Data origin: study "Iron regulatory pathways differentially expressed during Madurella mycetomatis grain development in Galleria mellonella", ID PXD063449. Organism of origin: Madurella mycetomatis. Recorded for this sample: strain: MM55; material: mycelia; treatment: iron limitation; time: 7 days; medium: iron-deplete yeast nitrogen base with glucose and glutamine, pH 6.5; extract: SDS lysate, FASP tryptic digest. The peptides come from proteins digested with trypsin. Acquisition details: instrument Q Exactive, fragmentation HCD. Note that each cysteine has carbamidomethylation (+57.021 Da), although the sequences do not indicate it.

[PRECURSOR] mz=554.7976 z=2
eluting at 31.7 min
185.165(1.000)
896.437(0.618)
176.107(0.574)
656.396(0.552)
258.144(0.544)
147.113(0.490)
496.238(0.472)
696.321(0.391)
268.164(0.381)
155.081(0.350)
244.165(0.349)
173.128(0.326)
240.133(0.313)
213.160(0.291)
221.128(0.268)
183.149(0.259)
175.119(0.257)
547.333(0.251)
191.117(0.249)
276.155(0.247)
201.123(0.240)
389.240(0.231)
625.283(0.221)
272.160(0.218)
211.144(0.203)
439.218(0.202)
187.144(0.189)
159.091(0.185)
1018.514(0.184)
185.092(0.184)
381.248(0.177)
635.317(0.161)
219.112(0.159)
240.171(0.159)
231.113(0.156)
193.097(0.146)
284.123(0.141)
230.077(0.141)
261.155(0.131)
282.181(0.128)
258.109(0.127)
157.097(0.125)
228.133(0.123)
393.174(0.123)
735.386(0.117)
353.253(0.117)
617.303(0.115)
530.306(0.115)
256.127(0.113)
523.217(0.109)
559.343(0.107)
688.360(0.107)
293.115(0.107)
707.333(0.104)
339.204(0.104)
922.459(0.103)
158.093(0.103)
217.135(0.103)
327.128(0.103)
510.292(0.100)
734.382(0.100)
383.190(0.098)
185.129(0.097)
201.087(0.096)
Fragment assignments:
  147.11 y1 +K
  276.16 y2 +E
  439.22 y3 +Y
  496.24 y4 +G
  625.28 y5 +E
  696.32 y6 +A
  896.44 y8 +SL
  213.16 b2 +LV
  258.14 y2-H2O
  282.18 b3-H2O
  185.17 a2
  258.11 int AEG
  272.16 int SLA
Peptide call: LVSLAEGYEK (prob. 99%)
Modified residues: none | Elemental formula: C50H81N11O17 | Theoretical neutral mass: 1107.5812 Da | Precursor error: -0.5 ppm | Explained intensity: 34% | Cleavages seen: 7 of 9 | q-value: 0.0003 | Species: Madurella mycetomatis | Observed mass: 1107.581 Da | Order not fixed by the main ion series: L1-V2, S3-L4